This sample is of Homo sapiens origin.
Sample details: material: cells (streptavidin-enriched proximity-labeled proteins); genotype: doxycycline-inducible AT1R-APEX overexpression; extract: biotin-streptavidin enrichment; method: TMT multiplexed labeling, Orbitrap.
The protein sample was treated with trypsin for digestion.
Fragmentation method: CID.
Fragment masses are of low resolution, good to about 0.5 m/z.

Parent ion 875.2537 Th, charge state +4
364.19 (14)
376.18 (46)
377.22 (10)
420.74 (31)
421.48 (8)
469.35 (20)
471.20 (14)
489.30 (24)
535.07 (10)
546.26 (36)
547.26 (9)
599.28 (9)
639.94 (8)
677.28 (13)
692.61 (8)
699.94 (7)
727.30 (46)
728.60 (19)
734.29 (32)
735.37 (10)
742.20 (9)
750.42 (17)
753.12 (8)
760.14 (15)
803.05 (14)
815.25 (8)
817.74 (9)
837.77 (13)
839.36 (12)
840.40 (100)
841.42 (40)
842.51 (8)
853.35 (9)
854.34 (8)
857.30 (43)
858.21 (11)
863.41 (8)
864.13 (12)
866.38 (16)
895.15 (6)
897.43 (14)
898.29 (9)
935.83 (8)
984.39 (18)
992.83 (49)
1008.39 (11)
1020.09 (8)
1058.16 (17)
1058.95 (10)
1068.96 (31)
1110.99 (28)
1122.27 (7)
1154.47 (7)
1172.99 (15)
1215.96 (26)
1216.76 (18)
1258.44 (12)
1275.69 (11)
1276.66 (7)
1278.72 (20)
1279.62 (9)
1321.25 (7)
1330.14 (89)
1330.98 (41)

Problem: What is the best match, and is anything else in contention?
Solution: [TMT6plex]-LQQQLPMPIPGELLTLIGATGISYGMGLK[TMT6plex] - confident

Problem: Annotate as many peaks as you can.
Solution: 376.18: y1, 377.22: y1 isotope, 420.74: b5^2, 469.35: b6^2, 471.20: b2, 489.30: y2, 546.26: y3, 547.26: y3 isotope, 599.28: b3, 639.94: b9^2, 677.28: y4, 692.61: y12^2, 727.30: b4, 734.29: y5, 735.37: y5 isotope, 840.40: b5, 841.42: b5 isotope, 897.43: y6, 898.29: y6 isotope, 984.39: y7, 1058.16: b17^2, 1110.99: y20^2, 1122.27: b19^2, 1154.47: y9, 1215.96: y22^2, 1278.72: b9, 1279.62: b9 isotope, 1330.14: y24^2